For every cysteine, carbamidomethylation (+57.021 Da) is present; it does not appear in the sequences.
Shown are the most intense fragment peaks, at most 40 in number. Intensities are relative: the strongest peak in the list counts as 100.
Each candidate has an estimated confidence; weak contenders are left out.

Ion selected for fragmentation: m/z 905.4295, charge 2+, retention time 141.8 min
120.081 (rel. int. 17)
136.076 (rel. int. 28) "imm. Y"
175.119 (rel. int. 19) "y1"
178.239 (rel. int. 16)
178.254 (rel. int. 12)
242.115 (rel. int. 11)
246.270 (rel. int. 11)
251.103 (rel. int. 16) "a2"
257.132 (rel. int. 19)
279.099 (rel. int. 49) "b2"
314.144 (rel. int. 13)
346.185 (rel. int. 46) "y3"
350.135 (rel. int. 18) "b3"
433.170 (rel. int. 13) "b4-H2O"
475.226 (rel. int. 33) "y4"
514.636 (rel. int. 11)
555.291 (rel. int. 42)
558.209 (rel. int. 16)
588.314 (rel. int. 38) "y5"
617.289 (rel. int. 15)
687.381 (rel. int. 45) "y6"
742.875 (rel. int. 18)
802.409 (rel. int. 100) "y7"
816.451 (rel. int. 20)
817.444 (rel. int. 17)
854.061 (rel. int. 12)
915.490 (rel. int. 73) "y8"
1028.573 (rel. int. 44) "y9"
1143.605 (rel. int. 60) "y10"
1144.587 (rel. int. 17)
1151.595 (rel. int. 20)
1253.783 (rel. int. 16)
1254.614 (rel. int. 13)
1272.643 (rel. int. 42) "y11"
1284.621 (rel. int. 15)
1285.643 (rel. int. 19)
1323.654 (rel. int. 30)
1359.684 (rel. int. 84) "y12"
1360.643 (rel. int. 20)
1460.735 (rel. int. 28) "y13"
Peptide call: YDATSEDLIDVIEGNR - firm
Molecular formula: C76H120N20O31
Monoisotopic mass: 1808.8428 Da
Share of listed intensity explained: 65%
Source protein: Developmentally-regulated GTP-binding protein 1 (CELE_T28D6.6, G5EGL2)
Species: Caenorhabditis elegans
Measured neutral mass: 1808.844 Da

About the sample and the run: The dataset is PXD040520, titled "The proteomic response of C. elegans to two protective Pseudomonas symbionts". Sample organism: Caenorhabditis elegans. Sample conditions: material: whole body; genotype: wild type; treatment: Escherichia coli OP50 (control); time: 12 h post L4 (young adult); medium: peptone-free medium plates. Protease: trypsin. Instrument used: Orbitrap Fusion Lumos. Fragmentation used: HCD.